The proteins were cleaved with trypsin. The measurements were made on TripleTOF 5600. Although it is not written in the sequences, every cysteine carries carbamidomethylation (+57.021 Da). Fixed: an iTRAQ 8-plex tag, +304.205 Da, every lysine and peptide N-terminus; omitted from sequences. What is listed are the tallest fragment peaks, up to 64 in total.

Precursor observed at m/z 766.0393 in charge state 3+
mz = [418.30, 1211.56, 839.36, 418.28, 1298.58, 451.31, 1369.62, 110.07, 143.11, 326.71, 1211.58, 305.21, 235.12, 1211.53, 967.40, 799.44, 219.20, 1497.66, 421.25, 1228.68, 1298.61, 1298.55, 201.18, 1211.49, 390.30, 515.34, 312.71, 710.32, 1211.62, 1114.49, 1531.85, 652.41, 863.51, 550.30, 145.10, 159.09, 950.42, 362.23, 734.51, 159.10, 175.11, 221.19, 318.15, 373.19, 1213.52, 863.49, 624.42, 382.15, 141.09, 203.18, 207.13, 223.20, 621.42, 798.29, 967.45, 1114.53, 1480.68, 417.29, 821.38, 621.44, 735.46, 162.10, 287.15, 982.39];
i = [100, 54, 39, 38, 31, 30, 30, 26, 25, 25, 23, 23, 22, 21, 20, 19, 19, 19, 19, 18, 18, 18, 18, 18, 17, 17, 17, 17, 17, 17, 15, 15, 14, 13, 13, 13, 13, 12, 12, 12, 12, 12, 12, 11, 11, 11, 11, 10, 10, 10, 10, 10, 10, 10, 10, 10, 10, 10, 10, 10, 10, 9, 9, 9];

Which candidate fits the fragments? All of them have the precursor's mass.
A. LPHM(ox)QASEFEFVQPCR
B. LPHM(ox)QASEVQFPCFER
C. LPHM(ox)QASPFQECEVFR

Option C. The b and y ions that match come to 9 for A, 9 for B and 14 for C.

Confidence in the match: confident
Fragment matches: 326.71 -> b(3)++, 373.19 -> int. PFQ, 382.15 -> int. PHM(ox), 390.30 -> a(1)+, 418.30 -> b(1)+, 421.25 -> y(3)+, 515.34 -> b(2)+, 550.30 -> y(4)+, 624.42 -> a(3)+, 652.41 -> b(3)+, 710.32 -> y(5)+, 799.44 -> b(4)+, 839.36 -> y(6)+, 863.51 -> b(5)-CH4SO+, 950.42 -> y(7)-NH3+, 1114.49 -> y(8)+, 1211.56 -> y(9)+, 1298.58 -> y(10)+, 1369.62 -> y(11)+, 1497.66 -> y(12)+